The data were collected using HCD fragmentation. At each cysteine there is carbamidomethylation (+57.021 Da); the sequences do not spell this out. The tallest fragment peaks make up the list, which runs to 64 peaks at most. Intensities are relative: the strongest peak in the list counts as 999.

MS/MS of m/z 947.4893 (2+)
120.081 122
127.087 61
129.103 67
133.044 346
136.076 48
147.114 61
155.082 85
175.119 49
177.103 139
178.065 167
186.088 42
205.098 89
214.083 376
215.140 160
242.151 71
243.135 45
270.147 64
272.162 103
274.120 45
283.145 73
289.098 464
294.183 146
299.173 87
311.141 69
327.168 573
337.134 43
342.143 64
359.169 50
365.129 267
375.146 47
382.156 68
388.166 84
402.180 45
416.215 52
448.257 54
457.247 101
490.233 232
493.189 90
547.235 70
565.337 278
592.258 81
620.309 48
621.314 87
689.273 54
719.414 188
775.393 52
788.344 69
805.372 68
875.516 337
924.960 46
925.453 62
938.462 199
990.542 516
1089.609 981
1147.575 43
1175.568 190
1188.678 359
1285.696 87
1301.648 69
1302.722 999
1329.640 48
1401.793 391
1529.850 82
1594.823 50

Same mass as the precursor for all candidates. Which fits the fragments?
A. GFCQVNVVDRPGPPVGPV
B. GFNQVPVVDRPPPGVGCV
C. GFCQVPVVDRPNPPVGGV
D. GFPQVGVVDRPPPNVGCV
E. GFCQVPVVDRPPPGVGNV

Answer: A

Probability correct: 0.99
Interpreted peaks:
Imm-F: 120.08
int(PG-CO): 127.09
Imm-C(cam): 133.04
int(PG): 155.08
a2: 177.10
b2: 205.10
y2: 215.14
y3: 272.16
int(CQ): 289.10
int(PPV): 294.18
a3: 337.13
b3: 365.13
int(CQV): 388.17
int(PGPPV): 448.26
b4: 493.19
y6: 565.34
b5: 592.26
b6-NH3: 689.27
y8: 719.41
b7-NH3: 788.34
b7: 805.37
y9: 875.52
y10: 990.54
y11: 1089.61
a10: 1147.58
b10: 1175.57
y12: 1188.68
y13-NH3: 1285.70
a12: 1301.65
y13: 1302.72
b12: 1329.64
y14: 1401.79
y15: 1529.85